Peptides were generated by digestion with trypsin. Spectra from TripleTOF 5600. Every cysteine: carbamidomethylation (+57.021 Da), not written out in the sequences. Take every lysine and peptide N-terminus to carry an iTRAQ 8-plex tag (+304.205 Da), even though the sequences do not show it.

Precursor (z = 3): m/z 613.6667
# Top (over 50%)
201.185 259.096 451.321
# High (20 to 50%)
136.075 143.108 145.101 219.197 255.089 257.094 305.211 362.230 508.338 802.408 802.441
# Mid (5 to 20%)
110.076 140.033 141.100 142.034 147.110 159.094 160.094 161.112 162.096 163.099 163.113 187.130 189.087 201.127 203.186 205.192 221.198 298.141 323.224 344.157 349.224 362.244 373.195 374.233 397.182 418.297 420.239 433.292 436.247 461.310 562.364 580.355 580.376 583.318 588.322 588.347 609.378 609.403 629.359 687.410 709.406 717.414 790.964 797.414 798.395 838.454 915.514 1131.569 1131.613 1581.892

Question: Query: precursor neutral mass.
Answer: 1837.978 Da, obtained as 3 × (m/z − 1.00728).

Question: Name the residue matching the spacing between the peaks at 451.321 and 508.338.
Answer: Gap of 57.017 observed, consistent with residue mass 57.021 for glycine (G).

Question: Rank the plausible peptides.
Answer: GPEVDLSEVTGK (confidence 99%)

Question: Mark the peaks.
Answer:
- y1, 451.321
- b1, 362.230
- y2, 508.338
- b5, 802.408
- whole tag, 305.211
- y3, 609.378
- b3, 588.322
- b8, 1131.569
- b6, 915.514
- b4, 687.410

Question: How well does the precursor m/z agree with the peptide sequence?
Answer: m/z calculated: 613.6822. Resulting error: -25.2 ppm.